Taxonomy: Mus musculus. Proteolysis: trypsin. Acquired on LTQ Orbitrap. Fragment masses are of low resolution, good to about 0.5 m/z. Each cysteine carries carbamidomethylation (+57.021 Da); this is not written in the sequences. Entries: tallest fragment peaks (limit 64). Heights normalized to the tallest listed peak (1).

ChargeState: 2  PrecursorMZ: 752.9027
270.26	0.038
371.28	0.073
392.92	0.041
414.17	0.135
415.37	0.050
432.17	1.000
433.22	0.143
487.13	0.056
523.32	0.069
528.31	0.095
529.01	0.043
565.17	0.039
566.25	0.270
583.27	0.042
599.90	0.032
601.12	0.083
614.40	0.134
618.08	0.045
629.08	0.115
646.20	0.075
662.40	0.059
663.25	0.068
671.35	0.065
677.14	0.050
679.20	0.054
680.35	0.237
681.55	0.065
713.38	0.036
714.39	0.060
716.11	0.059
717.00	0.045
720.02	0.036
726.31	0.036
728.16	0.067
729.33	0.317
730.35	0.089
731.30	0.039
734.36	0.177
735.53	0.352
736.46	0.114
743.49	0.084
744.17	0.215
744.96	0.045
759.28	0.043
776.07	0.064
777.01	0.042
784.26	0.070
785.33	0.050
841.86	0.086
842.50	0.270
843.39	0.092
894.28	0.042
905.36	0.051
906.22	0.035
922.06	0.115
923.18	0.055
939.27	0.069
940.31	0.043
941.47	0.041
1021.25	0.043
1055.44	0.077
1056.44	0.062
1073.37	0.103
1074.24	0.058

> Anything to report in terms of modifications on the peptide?
Yes. Reportable: a heavy SILAC label on K9 and a heavy SILAC label on R13.

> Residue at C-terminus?
Arginine, i.e. R.

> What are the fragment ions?
432.17: y4+
729.33: y6+
566.25: y5+
842.50: y7+
433.22: y4+ 13C
414.17: y4-H2O+
614.40: y11++
1073.37: b9+
528.31: y9++ or b9-H2O++
843.39: y7+ 13C
730.35: y6+ 13C
646.20: b6-NH3+
939.27: b8+
663.25: b6+
671.35: y12++
1074.24: b9+ 13C
415.37: y4-H2O+ 13C
940.31: b8+ 13C
759.28: b7-NH3+

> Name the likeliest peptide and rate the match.
YNGDNVIYK(+6.02)PPGR(+6.02)
ID confidence: almost certain

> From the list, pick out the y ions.
y4, y5, y6, y7, y11 and y12.

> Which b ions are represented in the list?
b6, b8 and b9.